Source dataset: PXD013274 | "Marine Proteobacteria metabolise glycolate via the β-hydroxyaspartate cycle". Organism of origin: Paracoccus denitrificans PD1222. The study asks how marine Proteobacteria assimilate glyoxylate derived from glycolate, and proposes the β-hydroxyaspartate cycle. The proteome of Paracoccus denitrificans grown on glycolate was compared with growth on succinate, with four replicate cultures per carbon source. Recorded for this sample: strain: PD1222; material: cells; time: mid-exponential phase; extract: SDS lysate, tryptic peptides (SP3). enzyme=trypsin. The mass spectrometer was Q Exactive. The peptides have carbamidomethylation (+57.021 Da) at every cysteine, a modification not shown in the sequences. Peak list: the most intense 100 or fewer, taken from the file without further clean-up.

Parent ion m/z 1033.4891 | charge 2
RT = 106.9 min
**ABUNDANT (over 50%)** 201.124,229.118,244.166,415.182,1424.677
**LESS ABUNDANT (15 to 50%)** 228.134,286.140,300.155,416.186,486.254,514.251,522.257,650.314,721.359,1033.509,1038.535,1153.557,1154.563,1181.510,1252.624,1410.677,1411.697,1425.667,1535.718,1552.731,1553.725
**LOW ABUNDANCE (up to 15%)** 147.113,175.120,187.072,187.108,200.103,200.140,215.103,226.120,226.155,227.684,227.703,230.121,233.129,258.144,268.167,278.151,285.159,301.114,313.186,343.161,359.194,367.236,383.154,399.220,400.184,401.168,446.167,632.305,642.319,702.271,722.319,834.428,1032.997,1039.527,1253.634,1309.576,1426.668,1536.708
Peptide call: DIADVQGDVDGFIAQYDPK, probability 99%
Intensity explained: 79% | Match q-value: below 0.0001 | Source protein: Uncharacterized protein (Pden_3092, A1B6M9) | Position in protein: 269-287 | Observed mass: 2064.964 Da
Assignments: y1 147.113, internal AD 187.072, internal DV-28 187.108, internal AQ 200.103, internal VQ-28 200.140, a2 201.124, internal DV 215.103, y2-18 226.155, internal VQ 228.134, b2 229.118, b2 isotope 230.121, y2 244.166, internal VQG 285.159, internal ADV 286.140, b3 300.155, internal QGD 301.114, internal IAQ 313.186, internal DVQ 343.161, y3 359.194, internal DVQG 400.184, b4 415.182, b4 isotope 416.186, a5 486.254, b5 514.251, y4 522.257, y5-18 632.305, b6 642.319, y5 650.314, y6 721.359, y7 834.428, y9 1038.535, y10 1153.557, y10 isotope 1154.563, y11 1252.624, y11 isotope 1253.634, y13 1424.677, y14-17 1535.718, y14-17 isotope 1536.708, y14 1552.731, y14 isotope 1553.725